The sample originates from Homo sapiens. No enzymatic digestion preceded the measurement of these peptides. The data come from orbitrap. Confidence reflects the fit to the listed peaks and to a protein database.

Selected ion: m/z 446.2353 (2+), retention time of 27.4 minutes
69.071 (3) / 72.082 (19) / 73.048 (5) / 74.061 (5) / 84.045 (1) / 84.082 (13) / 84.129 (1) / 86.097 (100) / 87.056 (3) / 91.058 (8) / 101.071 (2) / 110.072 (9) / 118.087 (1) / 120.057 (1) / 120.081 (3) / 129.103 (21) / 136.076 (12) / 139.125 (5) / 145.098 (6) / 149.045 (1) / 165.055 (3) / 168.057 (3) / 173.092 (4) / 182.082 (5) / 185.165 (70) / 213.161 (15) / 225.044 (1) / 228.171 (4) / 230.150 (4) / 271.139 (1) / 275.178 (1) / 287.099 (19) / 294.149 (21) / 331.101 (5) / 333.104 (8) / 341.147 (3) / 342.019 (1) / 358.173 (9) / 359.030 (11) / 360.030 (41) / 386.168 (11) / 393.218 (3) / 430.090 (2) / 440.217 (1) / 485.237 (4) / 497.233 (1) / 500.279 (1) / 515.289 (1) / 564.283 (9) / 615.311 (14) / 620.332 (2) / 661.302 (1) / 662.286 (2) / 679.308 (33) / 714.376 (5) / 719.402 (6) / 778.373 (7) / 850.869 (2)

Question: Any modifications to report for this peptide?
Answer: Yes - oxidation on M8.

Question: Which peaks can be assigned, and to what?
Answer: y(2) +KM(ox) at 294.15, y(3) +V at 393.22, y(5) +GN at 564.28, y(6) +D at 679.31, y(7) +V at 778.37, b(2) +IV at 213.16, y(2)-CH4SO at 230.15, y(6)-CH4SO at 615.31, y(6)-H2O at 661.30, y(6)-NH3 at 662.29, y(7)-CH4SO at 714.38, a(2) at 185.17, internal VK at 228.17, internal GNV at 271.14, internal DGN at 287.10, internal VDGN at 386.17, immonium V at 72.08, immonium K-NH3 at 84.08, immonium L/I at 86.10, immonium N at 87.06

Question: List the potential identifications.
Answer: IVDGNVKM(ox)
Estimated confidence: confident, 99%

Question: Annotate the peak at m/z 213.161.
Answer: The peak at m/z 213.161 is assigned to b(2), which represents the first 2 residues (IV), charge 1+.

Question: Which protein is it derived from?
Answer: Alpha-actinin-1 (ACTN1, P12814), residues 115 to 122; the same sequence is also encoded elsewhere (other genes: 1).